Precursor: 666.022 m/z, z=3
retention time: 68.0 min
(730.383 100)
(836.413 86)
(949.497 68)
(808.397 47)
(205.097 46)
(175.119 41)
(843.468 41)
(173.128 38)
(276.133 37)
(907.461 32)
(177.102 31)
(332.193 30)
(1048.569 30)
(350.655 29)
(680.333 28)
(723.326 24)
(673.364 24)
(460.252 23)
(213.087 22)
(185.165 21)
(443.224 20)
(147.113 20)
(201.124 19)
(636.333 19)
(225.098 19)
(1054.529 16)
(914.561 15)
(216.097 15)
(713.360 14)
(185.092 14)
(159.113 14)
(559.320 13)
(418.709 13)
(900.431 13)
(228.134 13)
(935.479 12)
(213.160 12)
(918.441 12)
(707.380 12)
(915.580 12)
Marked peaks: 147.113 [y1], 201.124 [y2-NH3], 332.193 [y3], 443.224 [y4-NH3], 460.252 [y4], 559.320 [y5], 673.364 [y6], 713.360 [y7-NH3], 730.383 [y7], 843.468 [y8], 1054.529 [b9]
Proposed sequence: (cam)-LPDMLNAEIVLGNVQNAK
Conf.: less likely

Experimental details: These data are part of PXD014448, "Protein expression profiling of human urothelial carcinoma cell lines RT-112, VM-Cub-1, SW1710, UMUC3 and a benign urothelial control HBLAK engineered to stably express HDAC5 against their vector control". Species: Homo sapiens. Conditions of this sample: strain: VM-CUB-1; material: cultured cells; genotype: HDAC5 overexpression (lentiviral); health: urothelial carcinoma; medium: DMEM GlutaMAX with 10% fetal calf serum. The enzyme used for digestion was trypsin. Acquired on Q Exactive with HCD.